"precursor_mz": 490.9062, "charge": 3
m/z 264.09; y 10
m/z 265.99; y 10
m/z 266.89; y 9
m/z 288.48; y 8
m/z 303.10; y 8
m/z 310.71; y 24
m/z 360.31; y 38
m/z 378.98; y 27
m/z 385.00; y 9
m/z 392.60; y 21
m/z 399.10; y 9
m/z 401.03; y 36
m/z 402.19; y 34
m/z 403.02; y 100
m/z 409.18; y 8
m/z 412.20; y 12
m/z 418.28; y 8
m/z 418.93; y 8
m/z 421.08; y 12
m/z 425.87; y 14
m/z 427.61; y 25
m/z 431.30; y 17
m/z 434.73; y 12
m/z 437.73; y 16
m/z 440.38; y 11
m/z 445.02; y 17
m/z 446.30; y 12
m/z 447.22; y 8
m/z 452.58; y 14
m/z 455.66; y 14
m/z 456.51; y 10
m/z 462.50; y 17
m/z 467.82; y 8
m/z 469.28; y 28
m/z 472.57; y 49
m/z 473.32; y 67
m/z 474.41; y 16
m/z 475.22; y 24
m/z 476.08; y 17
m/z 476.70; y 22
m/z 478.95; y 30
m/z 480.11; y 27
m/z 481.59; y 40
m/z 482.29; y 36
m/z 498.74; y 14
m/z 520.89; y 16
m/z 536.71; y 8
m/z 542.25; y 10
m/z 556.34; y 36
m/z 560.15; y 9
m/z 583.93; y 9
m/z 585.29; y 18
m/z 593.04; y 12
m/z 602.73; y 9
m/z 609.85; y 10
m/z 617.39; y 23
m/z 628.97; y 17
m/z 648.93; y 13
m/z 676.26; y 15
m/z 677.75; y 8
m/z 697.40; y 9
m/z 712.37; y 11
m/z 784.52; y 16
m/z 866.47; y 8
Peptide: AGAGAGAGAGAAAGEAGGAR (probable)
Modifications: none | Molecular formula: C57H95N23O23 | Calculated mass: 1469.6971 Da | Explained intensity: 16% | Backbone bonds with an ion: 8 of 19 | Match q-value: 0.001 | From protein: Very-long-chain (3R)-3-hydroxyacyl-CoA dehydratase (HACD2, A0A8I3PIH1) | Protein positions: 63-82 | Order not shown by the fragments: A1-A11, G18-A19
Peak identities: {"y3": 303.10, "y4": 360.31, "y5": 431.30, "y6": 560.15, "y7": 617.39, "b11": 712.37, "b12^2+": 392.60, "b15^2+": 520.89, "b16^2+": 556.34, "b19^2+": 648.93}

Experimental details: Species sampled: Canis lupus familiaris. Recorded for this sample: treatment: GST-galectin 8 pull-down; extract: apical biotinylation and two-step affinity purification. The proteins had been digested by trypsin. Mass spectrometer: LTQ Orbitrap Elite. Fragmentation method: CID. MS2 resolution: low (0.5 m/z tolerance).